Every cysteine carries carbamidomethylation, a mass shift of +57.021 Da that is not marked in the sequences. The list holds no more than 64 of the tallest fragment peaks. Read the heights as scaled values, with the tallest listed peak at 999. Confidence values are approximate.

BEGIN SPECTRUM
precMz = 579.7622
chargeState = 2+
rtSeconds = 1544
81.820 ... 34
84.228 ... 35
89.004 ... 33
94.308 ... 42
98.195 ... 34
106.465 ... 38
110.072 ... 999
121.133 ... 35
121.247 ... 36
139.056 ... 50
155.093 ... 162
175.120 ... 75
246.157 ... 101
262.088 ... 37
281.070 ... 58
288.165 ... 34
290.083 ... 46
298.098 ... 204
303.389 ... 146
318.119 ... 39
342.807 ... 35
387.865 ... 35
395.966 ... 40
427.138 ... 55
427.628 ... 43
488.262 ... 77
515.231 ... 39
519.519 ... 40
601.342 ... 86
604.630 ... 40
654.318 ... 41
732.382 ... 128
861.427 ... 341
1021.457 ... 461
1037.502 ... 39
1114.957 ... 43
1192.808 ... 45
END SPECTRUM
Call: HCEMIQNAR
Confidence in the match: very high, 99%
Mods: only the fixed ones
Formula: C45H75N17O15S2
Theoretical neutral mass: 1157.5070 Da
Share of listed intensity explained: 68%
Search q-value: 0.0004
Measured neutral mass: 1157.510 Da
Residues whose order the peaks leave open: Q6-N7
Fragment matches: 110.072 -> imm. H, 1021.457 -> y8, 861.427 -> y7, 298.098 -> b2, 732.382 -> y6, 246.157 -> y2, 601.342 -> y5, 488.262 -> y4, 175.120 -> y1, 427.138 -> b3, 290.083 -> CE internal, 262.088 -> CE-CO internal

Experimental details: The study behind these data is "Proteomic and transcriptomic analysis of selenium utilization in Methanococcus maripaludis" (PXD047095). The sample was sourced from Methanococcus maripaludis. Sample details: strain: JJ (DSM 2067); genome: CP026606; material: cells; medium: McSe medium. Digestion was done with trypsin. Spectra were acquired by HCD fragmentation; the instrument was Q Exactive.